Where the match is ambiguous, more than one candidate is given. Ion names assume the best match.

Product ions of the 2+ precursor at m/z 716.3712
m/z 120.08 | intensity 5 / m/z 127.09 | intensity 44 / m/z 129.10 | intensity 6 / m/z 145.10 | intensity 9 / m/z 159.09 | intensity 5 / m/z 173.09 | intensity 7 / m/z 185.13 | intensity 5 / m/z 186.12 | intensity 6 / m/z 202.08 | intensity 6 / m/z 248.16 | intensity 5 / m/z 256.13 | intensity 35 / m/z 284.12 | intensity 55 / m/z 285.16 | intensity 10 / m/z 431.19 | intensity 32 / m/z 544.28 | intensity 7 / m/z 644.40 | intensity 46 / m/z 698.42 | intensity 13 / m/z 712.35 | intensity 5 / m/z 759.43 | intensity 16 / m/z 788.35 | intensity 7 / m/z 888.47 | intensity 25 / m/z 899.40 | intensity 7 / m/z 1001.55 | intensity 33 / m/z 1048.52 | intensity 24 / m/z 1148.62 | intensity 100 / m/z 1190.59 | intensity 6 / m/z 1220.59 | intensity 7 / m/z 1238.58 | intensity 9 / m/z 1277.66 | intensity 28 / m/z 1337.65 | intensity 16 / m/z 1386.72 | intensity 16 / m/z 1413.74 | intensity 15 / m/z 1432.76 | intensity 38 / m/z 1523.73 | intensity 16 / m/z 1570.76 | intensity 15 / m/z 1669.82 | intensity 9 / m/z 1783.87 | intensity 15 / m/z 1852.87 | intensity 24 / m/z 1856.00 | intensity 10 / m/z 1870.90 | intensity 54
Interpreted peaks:
mz,ion
248.16,y2 +TK
644.40,y6
759.43,y7 +D
888.47,y8 +E
1001.55,y9 +L
1148.62,y10 +F
1277.66,y11 +E
284.12,b2 +[Carbamidomethyl]-PE
431.19,b3 +F
544.28,b4 +L
788.35,b6 +ED
129.10,y1-H2O
127.09,a1
256.13,a2
120.08,imm. F
Interpretation: [Carbamidomethyl]-PEFLEDPSVLTK
Reliability: leaning, 65%

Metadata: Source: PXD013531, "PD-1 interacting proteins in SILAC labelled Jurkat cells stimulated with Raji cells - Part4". Taxonomy: Homo sapiens. Conditions of this sample: strain: Jurkat T cells with heavy-labelled Raji B cells; material: PD-1-OST affinity-purified complexes from cell lysate; extract: Strep-Tactin affinity purification. Protein digestion was performed with trypsin. Mass spectrometer: Orbitrap Fusion Lumos. Charge deconvolution was applied to those fragments whose charge was readable.